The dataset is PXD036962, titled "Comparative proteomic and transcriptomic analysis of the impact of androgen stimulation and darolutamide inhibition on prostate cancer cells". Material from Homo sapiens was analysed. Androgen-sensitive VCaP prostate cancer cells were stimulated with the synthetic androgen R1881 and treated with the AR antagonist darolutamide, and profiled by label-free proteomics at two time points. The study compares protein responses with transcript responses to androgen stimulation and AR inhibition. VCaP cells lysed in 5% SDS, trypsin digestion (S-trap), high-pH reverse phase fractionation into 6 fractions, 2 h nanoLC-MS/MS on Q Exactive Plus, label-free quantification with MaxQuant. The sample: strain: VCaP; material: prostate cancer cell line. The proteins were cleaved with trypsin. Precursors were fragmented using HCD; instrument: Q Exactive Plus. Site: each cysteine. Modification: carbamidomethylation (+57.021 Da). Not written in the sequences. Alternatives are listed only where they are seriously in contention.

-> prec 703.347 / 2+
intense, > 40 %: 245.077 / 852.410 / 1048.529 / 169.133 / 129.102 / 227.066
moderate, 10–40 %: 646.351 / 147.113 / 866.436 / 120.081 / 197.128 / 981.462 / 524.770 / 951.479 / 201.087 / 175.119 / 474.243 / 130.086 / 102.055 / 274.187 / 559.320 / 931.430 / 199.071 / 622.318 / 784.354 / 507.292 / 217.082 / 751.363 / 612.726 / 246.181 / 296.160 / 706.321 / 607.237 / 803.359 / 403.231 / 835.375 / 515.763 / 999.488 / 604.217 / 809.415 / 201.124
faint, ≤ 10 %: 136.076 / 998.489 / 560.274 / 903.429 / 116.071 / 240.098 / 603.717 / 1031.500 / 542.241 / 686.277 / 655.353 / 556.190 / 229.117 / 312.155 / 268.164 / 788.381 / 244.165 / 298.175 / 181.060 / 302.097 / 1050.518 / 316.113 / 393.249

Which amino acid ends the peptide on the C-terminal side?
Residue: lysine (K).

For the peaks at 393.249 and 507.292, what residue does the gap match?
The step is 114.043; asparagine (N) has residue mass 114.043 and matches it.

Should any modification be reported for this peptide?
No.

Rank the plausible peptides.
1) EDLPVTEDNFVK	99%

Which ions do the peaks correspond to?
a1 at 102.055, immonium F at 120.081, y1-H2O at 129.102, y1-NH3 at 130.086, y1 at 147.113, internal PV-CO at 169.133, internal PV at 197.128, internal VT at 201.124, a2 at 217.082, b2-H2O at 227.066, internal DL at 229.117, b2 at 245.077, y2 at 246.181, internal PVT at 298.175, y3 at 393.249, y4 at 507.292, y9-H2O^2 at 515.763, y9^2 at 524.770, internal PVTED at 542.241, y5 at 622.318, y6 at 751.363, y7-NH3 at 835.375, y7 at 852.410, y8 at 951.479, y9-NH3 at 1031.500, y9 at 1048.529

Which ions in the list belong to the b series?
b2.

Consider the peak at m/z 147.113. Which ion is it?
m/z 147.113, ion y1, the last residue (K), charge 1+.

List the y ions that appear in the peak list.
y1, y2, y3, y4, y5, y6, y7, y8 and y9.

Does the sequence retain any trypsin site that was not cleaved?
None were missed.